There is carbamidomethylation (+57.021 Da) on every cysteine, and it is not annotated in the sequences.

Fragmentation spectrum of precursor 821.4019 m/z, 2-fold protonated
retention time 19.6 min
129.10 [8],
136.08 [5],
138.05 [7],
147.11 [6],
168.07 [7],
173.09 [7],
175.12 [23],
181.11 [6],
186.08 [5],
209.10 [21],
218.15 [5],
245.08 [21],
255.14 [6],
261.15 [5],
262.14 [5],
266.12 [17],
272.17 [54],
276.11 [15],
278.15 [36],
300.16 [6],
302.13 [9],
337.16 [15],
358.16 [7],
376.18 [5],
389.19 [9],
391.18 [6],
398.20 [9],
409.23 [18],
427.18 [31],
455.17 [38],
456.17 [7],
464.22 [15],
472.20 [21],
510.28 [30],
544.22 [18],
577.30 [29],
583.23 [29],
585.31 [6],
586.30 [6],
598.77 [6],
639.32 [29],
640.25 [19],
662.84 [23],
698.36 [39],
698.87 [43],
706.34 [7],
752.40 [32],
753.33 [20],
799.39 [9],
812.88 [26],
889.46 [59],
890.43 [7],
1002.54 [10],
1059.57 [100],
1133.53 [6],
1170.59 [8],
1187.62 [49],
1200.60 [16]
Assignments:
175.12 y1
272.17 y2
409.23 y3
510.28 y4
639.32 y5
752.40 y6
889.46 y7
1002.54 y8
1059.57 y9
1187.62 y10
662.84 y11++
698.36 y12++
455.17 b4
583.23 b5
640.25 b6
753.33 b7
255.14 y2-NH3
1170.59 y10-NH3
585.31 y10-H2O++
427.18 a4
812.88 prec-NH3++
181.11 internal AH-CO
209.10 internal AH
266.12 internal HQ
337.16 internal AHQ
698.87 y12++ 13C
What it could be:
1. MDAHQGLHIETHPR (confidence 0.99)
Mods: none; Elemental formula: C69H108N24O21S; Monoisotopic mass: 1640.7842 Da; Bond coverage: 12 of 13; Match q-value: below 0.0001; Order not fixed by the main ion series: M1-D2

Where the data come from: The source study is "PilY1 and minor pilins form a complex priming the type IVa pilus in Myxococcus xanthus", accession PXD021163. The analysed material came from Myxococcus xanthus DK 1622. Sample details: strain: DK1622 derivative. Proteins were subjected to digestion with trypsin. MS used: Q Exactive.